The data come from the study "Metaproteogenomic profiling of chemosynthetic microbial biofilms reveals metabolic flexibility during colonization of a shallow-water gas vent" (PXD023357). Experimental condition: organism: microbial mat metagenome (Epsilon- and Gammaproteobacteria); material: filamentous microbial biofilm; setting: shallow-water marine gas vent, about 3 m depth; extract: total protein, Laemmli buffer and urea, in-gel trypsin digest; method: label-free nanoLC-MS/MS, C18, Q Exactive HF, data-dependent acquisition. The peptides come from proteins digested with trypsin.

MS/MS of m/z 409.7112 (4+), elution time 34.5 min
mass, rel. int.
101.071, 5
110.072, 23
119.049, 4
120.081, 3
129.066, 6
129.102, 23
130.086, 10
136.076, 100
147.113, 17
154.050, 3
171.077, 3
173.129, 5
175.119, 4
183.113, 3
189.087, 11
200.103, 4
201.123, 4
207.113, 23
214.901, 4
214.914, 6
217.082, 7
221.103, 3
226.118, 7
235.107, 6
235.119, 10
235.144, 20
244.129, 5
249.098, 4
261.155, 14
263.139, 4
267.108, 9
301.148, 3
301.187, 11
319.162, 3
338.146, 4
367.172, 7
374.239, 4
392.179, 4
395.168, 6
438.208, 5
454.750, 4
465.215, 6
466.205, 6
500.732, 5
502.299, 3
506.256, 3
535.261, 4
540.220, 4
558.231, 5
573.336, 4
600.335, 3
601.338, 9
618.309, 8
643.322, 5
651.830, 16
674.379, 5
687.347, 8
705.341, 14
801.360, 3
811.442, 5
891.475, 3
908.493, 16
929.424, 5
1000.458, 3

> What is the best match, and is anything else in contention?
VYAGAEHPHTAQINK
ID confidence: confident, 99%

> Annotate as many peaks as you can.
101.071 (imm. Q); 110.072 (imm. H); 129.066 (int(AG)); 129.102 (y(1)-18); 130.086 (y(1)-17); 136.076 (imm. Y); 147.113 (y(1)); 200.103 (int(AQ)); 207.113 (int(YA-28)); 235.107 (int(YA)); 235.119 (int(HP)); 235.144 (a(2)); 244.129 (y(2)-17); 249.098 (int(EH-18)); 261.155 (y(2)); 263.139 (b(2)); 267.108 (int(EH)); 301.148 (int(TAQ)); 338.146 (int(AEH)); 374.239 (y(3)); 395.168 (int(GAEH)); 438.208 (int(HTAQ)); 454.750 (y(8)^2+); 502.299 (y(4)); 535.261 (int(PHTAQ)); 573.336 (y(5)); 643.322 (y(12)-17^2+); 651.830 (y(12)^2+); 674.379 (y(6)); 687.347 (y(13)^2+); 811.442 (y(7)); 891.475 (y(8)-17); 908.493 (y(8))

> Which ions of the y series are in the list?
y1, y2, y3, y4, y5, y6, y7, y8, y12 and y13.

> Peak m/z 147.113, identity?
The annotation at m/z 147.113 is y(1), which stands for the last residue (K), charge 1+.

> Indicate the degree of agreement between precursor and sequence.
The mass error is -0.5 ppm, as the calculated m/z is 409.7114.

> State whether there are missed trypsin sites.
No site was missed.